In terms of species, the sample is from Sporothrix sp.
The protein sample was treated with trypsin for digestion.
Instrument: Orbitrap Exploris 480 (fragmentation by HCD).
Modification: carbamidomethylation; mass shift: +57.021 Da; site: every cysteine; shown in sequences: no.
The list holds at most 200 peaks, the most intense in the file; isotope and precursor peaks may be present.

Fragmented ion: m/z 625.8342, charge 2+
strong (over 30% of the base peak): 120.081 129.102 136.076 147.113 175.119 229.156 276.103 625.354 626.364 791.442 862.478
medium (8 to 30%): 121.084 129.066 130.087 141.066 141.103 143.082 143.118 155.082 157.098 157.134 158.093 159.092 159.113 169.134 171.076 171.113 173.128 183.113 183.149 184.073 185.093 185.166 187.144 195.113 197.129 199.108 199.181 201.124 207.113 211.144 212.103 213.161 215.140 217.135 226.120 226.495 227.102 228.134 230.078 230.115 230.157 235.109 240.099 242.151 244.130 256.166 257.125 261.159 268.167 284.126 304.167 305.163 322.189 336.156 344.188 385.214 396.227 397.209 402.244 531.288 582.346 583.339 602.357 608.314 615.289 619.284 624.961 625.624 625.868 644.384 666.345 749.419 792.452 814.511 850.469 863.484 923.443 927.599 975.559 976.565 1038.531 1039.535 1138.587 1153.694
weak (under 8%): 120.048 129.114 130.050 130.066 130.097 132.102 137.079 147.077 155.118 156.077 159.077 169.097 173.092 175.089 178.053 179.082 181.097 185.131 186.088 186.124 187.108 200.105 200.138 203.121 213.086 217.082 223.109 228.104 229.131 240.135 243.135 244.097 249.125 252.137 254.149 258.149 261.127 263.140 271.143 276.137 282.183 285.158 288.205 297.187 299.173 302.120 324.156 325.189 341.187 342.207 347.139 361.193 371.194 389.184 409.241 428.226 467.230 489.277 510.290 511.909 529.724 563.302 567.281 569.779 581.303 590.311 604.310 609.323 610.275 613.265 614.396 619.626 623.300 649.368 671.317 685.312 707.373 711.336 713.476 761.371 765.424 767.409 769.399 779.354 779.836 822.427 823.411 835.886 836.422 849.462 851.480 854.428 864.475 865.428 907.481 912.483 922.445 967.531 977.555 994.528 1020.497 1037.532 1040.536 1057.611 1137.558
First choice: AGM[Oxidation]LAFLENLR
Match probability: 0.99
Runners-up: none found
Formula: C55H91N15O16S
Cleavages seen: 10 of 10
Order taken from the database: none
Marked peaks: 120.081 imm(F), 121.084 imm(F) M+1, 129.066 b2, 129.114 imm(R), 158.093 y1-NH3, 175.119 y1, 212.103 b3-CH4SO, 276.103 b3, 288.205 y2, 325.189 b4-CH4SO, 361.193 a4, 385.214 y3-NH3, 389.184 b4, 396.227 y6++, 402.244 y3, 531.288 y4, 581.303 y10-H2O++, 590.311 y10++, 644.384 y5, 791.442 y6, 792.452 y6 M+1, 862.478 y7, 863.484 y7 M+1, 975.559 y8, 976.565 y8 M+1